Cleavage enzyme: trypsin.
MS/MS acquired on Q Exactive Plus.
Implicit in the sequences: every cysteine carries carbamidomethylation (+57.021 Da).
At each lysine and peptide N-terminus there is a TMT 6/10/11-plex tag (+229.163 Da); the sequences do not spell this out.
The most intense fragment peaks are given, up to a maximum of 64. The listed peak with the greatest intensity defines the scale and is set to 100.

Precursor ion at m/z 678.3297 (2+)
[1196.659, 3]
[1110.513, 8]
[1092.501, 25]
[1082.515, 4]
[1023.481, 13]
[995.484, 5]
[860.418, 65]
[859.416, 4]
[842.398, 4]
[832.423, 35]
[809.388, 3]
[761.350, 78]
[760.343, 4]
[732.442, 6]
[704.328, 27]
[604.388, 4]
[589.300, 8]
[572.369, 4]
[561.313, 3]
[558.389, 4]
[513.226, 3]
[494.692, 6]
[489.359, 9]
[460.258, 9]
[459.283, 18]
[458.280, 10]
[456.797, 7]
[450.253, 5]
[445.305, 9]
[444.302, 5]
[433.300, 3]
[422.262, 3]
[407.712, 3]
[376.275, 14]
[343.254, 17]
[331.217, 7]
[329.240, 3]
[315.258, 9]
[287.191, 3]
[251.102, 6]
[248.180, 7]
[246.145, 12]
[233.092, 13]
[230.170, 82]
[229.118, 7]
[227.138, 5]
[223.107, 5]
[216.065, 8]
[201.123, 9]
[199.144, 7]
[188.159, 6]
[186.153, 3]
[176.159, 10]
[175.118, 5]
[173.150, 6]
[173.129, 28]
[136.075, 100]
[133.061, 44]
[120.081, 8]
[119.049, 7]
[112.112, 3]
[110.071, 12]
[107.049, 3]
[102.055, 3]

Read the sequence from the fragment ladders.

Precursor m/z = 678.3297, charge = 2+, neutral mass = 1354.645 Da.

b ions, from the N-terminus, starting at a proton (1.007):
b1 331.217: +330.210 = T with the terminal +229.16
b2 460.258: +129.041 = E
b3 589.300: +129.042 = E
b4 704.328: +115.028 = D
b5 761.350: +57.022 = G
b6 860.418: +99.068 = V
b7 1023.481: +163.063 = Y
b8 1110.513: +87.032 = S
Subtract the last b ion from the whole peptide (MH+, less water): 227.13 = a gap that may be A + R, or L/I + N, or Q + V (this step gives no order)

Together the steps give TEEDGVYS<gap 227.13>, with each open stretch written as its mass.

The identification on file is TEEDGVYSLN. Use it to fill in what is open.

LN weighs 227.127, for the gap of 227.13.
The peptide's calculated mass is 1354.646 Da.

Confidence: confident
Fragment assignments: imm(E) at 102.06, y1 at 133.06, imm(Y) at 136.08, internal-SL-CO at 173.13, internal-SL at 201.12, internal-YS-CO at 223.11, y2-NH3 at 229.12, whole tag at 230.17, internal-YS-H2O at 233.09, y2 at 246.15, internal-YS at 251.10, b1 at 331.22, b2 at 460.26, a3 at 561.31, b3 at 589.30, b4 at 704.33, b5 at 761.35, a6 at 832.42, b6 at 860.42, a7 at 995.48, b7 at 1023.48, a8 at 1082.52, b8-H2O at 1092.50, b8 at 1110.51